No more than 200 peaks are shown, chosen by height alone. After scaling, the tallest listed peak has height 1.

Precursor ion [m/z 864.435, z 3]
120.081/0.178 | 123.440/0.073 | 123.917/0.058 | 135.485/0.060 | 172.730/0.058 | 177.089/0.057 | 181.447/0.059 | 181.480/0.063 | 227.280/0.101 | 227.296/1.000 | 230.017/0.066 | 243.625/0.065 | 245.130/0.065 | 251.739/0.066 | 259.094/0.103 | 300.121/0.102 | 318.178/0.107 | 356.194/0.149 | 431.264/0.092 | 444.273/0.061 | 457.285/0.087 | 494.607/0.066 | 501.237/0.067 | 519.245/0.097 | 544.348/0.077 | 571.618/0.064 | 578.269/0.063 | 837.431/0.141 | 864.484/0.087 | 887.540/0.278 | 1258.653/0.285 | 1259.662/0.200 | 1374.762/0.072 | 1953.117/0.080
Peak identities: 318.178 -> y3 +GNK, 431.264 -> y4 +I, 544.348 -> y5 +L, 887.540 -> y8 +PFV, 444.273 -> y8^2+, 1374.762 -> y12, 837.431 -> y15^2+ +PSD, 259.094 -> b2 +EE, 519.245 -> b4 +FL, 501.237 -> b4-18, 300.121 -> internal PSD, 457.285 -> internal PFVL, 120.081 -> imm. F
Suggested sequence: EEFLIQASPSDPENFPFVLIGNK (confidence 90%)
Modified residues: none
Calculated monoisotopic mass: 2590.2955 Da
Explained intensity: 34%
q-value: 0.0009
Species: Arabidopsis thaliana
Observed mass: 2590.283 Da
Residues the ladder does not order: F3-L4, I5-S8, P9-D11, P12-F15, P16-V18, G21-K23

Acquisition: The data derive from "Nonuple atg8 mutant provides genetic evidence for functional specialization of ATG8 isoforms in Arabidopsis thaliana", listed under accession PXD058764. Organism of origin: Arabidopsis thaliana. Conditions of this sample: strain: Col-0; material: seedlings, 7-day-old; extract: streptavidin pull-down of biotinylated proteins, on-bead trypsin digest. Proteolytic enzyme: trypsin. Instrument used: Orbitrap Exploris 480. Fragmentation used: HCD.